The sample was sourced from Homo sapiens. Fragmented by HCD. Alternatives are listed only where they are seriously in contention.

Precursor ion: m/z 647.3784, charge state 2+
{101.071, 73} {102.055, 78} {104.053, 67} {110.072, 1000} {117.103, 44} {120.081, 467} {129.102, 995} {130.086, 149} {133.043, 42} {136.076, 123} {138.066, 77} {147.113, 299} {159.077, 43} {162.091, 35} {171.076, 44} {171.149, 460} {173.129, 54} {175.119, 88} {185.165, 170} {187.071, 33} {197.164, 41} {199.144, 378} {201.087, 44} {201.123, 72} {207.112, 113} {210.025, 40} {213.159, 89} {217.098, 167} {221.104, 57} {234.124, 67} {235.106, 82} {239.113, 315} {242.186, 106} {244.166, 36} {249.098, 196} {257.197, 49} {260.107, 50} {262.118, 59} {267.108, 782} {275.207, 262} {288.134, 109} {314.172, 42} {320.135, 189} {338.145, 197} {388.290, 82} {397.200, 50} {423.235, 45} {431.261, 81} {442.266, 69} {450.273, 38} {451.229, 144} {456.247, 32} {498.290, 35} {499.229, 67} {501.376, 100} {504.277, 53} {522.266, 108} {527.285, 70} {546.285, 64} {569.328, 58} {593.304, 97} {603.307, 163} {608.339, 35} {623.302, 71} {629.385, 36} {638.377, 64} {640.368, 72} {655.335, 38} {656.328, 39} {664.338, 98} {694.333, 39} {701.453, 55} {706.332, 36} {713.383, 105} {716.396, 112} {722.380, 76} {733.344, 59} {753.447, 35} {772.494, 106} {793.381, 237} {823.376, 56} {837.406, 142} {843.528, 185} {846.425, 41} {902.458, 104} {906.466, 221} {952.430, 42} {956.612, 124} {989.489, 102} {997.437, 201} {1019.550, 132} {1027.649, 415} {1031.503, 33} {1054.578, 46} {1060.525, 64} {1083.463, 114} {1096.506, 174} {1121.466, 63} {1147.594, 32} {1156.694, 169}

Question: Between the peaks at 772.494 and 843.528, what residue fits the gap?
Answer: The spacing of 71.034 matches alanine (A), whose residue mass is 71.037.

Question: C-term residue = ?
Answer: K, that is, lysine.

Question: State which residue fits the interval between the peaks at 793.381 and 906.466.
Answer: Gap of 113.085 observed, consistent with residue mass 113.084 for leucine or isoleucine (L/I).

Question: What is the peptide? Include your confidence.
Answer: HEALAAAELLKK (99%)

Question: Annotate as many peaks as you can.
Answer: 110.072 is imm. H; 129.102 is y1-H2O; 267.108 is b2; 1027.649 is y10; 239.113 is a2; 147.113 is y1; 275.207 is y2; 793.381 is b8; 906.466 is b9; 338.145 is b3; 249.098 is b2-H2O; 320.135 is b3-H2O; 843.528 is y8; 1156.694 is y11; 130.086 is y1-NH3; 451.229 is b4; 1019.550 is b10; 956.612 is y9; 522.266 is b5; 772.494 is y7; 242.186 is LK internal; 501.376 is y4; 664.338 is b7; 593.304 is b6; 388.290 is y3; 102.055 is imm. E; 638.377 is parent-H2O^2; 701.453 is y6; 257.197 is y2-H2O; 423.235 is a4; 201.087 is EA internal; 314.172 is EAL internal